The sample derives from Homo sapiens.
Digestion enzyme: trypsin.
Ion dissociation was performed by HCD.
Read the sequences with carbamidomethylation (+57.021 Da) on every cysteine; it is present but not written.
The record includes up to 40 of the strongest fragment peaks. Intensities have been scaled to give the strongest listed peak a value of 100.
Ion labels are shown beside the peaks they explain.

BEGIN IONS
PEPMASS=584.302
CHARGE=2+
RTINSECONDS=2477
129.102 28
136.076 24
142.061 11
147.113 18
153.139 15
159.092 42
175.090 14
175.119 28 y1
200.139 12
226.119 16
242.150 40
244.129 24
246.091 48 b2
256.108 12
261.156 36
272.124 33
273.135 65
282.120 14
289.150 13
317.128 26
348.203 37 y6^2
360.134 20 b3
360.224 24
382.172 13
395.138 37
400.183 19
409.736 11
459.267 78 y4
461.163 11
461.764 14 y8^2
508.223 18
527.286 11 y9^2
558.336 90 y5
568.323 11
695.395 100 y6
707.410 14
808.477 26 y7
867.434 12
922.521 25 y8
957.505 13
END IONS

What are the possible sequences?
(carb)-AMNLHVGNLR
ID confidence: 90%

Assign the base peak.
The peak at m/z 695.395 comes from y6, that is, the last 6 residues (HVGNLR), charge 1+.